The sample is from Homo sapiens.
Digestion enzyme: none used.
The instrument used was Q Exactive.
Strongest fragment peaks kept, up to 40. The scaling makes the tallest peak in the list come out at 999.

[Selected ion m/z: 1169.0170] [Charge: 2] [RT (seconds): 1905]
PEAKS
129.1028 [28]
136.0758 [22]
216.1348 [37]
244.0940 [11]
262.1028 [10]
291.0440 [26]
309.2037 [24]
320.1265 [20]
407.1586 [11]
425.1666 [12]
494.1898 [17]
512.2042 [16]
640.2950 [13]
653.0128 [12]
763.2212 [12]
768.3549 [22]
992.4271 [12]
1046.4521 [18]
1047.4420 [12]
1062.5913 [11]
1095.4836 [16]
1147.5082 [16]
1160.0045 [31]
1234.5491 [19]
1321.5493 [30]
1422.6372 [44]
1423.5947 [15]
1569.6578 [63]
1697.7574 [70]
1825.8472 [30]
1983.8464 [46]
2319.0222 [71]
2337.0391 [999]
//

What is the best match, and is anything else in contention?
* SSSYSKQFTSSTSYNRGDSTF (confidence 99%)

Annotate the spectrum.
y9 = 1046.4521, y10 = 1147.5082, y11 = 1234.5491, y12 = 1321.5493, y13 = 1422.6372, y14 = 1569.6578, y15 = 1697.7574, y16 = 1825.8472, b3 = 262.1028, b4 = 425.1666, b5 = 512.2042, b6 = 640.2950, b7 = 768.3549, b18 = 1983.8464, b18^2+ = 992.4271, b3-18 = 244.0940, b4-18 = 407.1586, b5-18 = 494.1898, precursor-18^2+ = 1160.0045, precursor = 2337.0391, imm(Y) = 136.0758

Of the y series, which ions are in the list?
y9, y10, y11, y12, y13, y14, y15 and y16.

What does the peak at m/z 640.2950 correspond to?
m/z 640.2950 is b6: the first 6 residues (SSSYSK), charge 1+.